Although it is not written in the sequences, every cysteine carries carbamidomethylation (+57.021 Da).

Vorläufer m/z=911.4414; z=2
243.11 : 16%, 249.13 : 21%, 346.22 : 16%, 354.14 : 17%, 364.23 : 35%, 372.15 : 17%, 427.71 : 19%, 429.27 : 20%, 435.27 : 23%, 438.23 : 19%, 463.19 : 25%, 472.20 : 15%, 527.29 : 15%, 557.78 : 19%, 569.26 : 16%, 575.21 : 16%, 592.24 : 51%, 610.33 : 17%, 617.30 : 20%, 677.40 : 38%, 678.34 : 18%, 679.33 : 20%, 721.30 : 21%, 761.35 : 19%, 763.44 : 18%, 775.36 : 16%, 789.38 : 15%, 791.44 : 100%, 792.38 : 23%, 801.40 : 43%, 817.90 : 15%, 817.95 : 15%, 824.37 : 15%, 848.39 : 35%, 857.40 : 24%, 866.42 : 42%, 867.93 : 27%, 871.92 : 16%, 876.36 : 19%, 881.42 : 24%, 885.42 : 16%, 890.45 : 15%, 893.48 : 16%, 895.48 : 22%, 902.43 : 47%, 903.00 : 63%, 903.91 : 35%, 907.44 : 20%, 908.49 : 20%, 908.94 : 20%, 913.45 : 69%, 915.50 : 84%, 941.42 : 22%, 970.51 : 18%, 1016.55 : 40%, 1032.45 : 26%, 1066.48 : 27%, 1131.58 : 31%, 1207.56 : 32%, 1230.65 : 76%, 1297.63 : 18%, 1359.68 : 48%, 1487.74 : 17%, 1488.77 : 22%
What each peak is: 463.19 [y4], 592.24 [y5 +E], 364.23 [b3 +HII], 435.27 [b4 +A], 677.40 [b6 +LE], 791.44 [b7 +N], 1016.55 [b9 +PQ], 1131.58 [b10 +D], 1230.65 [b11 +V], 1359.68 [b12 +E], 1487.74 [b13 +Q], 801.40 [b14²⁺ +N], 575.21 [y5-NH3], 346.22 [b3-H2O], 557.78 [b10-NH3²⁺], 792.38 [b14-H2O²⁺], 902.43 [parent-H2O²⁺], 472.20 [internal QDVE], 569.26 [internal PQDVE]
Best match: HIIALENPQDVEQNMA (99%)
Mods: none | Monoisotopic mass: 1820.8727 Da | Share of listed intensity explained: 38% | Backbone bonds with an ion: 10 of 15 | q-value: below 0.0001 | Observed mass: 1820.868 Da | Stretches of unproven order: H1-I3, L5-E6, P8-Q9, M15-A16

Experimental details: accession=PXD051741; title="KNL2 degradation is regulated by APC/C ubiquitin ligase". Source organism: Arabidopsis thaliana. Sample details: extract: IgG bead affinity purification, in-gel tryptic digest. Enzyme: trypsin. Instrument = maXis.